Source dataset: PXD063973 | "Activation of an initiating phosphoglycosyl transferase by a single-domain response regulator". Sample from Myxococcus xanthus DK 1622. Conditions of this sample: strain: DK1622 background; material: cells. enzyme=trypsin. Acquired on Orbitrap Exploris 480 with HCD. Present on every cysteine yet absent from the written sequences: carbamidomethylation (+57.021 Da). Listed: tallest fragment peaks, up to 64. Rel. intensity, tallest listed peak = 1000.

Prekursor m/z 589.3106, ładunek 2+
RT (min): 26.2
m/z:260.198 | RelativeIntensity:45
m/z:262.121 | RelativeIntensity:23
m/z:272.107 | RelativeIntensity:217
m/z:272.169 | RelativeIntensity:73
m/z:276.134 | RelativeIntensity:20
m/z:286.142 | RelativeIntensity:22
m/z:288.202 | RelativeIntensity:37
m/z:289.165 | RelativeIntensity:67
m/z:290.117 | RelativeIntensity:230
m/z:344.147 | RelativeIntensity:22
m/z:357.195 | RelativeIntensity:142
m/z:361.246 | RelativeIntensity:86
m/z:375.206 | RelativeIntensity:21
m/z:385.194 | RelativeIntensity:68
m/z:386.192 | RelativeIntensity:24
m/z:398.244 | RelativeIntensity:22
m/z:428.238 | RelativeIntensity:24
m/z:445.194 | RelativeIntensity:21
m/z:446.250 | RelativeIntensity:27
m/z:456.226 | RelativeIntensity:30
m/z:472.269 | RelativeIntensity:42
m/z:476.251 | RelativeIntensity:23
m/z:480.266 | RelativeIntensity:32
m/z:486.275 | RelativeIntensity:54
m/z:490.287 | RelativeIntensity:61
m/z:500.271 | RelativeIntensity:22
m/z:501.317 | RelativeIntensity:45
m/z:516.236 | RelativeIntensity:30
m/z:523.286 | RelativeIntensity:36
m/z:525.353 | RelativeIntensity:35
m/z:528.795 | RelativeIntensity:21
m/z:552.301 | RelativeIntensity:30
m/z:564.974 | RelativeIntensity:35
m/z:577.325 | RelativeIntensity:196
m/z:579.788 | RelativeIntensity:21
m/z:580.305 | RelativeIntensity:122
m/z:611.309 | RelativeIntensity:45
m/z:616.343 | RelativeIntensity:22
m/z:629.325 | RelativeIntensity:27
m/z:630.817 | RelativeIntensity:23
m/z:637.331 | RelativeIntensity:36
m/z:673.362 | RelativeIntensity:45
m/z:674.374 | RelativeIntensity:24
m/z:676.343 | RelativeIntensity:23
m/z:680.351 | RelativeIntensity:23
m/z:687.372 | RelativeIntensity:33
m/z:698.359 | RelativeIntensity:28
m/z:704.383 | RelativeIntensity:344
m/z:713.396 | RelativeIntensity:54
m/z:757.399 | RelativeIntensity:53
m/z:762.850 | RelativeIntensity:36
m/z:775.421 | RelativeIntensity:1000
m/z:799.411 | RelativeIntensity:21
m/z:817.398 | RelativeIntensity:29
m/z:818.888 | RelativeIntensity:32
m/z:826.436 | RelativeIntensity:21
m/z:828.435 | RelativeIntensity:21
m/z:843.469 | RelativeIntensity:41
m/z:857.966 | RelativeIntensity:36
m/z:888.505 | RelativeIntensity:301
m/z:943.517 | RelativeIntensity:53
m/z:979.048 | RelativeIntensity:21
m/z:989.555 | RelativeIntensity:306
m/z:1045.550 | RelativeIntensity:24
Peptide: GMTLADVETLK 99%
Modifications: none
Error: +0.5 ppm
Cleavages seen: 7 of 10
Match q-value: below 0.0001
Protein: 1-acyl-sn-glycerol-3-phosphate acyltransferase (MXAN_3969, Q1D5C4)
Organism: Myxococcus xanthus
Observed mass: 1176.607 Da
Order not shown by the fragments: G1-M2, D6-V7, L10-K11
Marked peaks: y2 (260.198), a3 (262.121), b3-H2O (272.107), ADV internal (286.142), b3 (290.117), DVE internal (344.147), y3 (361.246), b4-H2O (385.194), DVET internal (445.194), b5-H2O (456.226), y9-H2O^2 (486.275), y4 (490.287), prec-H2O^2 (580.305), y6 (704.383), y7 (775.421), y8 (888.505), y9 (989.555)